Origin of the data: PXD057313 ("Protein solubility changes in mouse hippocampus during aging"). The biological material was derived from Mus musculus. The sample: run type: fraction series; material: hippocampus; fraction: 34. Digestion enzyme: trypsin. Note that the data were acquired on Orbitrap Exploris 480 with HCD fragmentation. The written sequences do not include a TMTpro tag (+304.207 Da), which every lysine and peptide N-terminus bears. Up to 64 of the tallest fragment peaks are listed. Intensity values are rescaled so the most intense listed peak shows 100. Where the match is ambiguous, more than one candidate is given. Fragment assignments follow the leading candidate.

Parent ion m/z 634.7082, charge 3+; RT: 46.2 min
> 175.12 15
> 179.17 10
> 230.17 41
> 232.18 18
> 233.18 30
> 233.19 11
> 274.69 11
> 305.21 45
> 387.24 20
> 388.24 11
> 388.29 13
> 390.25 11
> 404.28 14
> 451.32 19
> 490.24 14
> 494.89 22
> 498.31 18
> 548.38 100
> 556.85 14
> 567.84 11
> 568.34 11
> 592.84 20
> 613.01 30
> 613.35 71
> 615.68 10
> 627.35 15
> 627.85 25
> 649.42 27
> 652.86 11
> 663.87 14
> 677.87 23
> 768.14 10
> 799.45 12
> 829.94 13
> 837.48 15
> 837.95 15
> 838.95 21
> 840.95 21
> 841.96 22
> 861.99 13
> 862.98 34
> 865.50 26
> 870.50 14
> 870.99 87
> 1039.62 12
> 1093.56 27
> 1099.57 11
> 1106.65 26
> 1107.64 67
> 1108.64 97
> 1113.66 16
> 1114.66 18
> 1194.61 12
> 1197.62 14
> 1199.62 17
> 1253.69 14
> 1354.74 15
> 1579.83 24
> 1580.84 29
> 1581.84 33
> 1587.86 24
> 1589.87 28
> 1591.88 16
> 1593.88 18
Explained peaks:
274.69: y2(2+)
305.21: tag ion
451.32: y1
498.31: b3(2+)
548.38: y2
627.35: b5(2+)
649.42: y3
677.87: b6(2+)
1106.65: b4-H2O
1253.69: b5
1354.74: b6
Suggested sequence: KEEEETPK
ID confidence: 0.95
Molecular formula: C65[13C]21H143N13[15N]6O27; Cleavages seen: 4 of 7; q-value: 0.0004; Protein match: Cleavage and polyadenylation specificity factor subunit 1 (Cpsf1, Q9EPU4); Species: Mus musculus; Residues the ladder does not order: K1-E3